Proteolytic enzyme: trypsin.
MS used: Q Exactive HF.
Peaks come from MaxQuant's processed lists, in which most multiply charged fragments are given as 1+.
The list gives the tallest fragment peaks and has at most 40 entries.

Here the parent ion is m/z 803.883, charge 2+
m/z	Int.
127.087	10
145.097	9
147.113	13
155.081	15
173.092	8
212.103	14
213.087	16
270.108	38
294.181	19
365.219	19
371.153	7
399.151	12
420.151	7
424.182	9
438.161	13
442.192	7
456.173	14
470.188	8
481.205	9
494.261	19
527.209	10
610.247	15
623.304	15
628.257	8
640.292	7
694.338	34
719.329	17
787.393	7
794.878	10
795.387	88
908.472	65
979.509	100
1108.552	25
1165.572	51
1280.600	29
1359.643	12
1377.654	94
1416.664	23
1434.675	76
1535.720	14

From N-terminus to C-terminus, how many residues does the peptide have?
Length: 16 residues.

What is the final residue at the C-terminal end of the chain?
It is lysine (K).

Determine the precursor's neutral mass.
1605.751 Da, the result of (m/z minus 1.00728) times 2.

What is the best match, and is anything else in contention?
#1 ATGPN(deam)GEALTAEEAFK (prob. 0.99)

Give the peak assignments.
a2 (145.097), y1 (147.113), b2-H2O (155.081), b2 (173.092), b3-H2O (212.103), int(PN(deam)) (213.087), int(GPN(deam)) (270.108), y2 (294.181), y3 (365.219), int(TGPN(deam)) (371.153), int(PN(deam)GE) (399.151), b5-H2O (424.182), b5 (442.192), int(PN(deam)GEA) (470.188), b6-H2O (481.205), y4 (494.261), b7-H2O (610.247), y5 (623.304), b7 (628.257), y6 (694.338), precursor-H2O^2 (794.878), y7 (795.387), y8 (908.472), y9 (979.509), y10 (1108.552), y11 (1165.572), y12 (1280.600), y13-H2O (1359.643), y13 (1377.654), y14-H2O (1416.664), y14 (1434.675), y15 (1535.720)

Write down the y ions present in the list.
y1, y2, y3, y4, y5, y6, y7, y8, y9, y10, y11, y12, y13, y14 and y15.

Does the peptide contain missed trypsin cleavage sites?
Zero missed sites.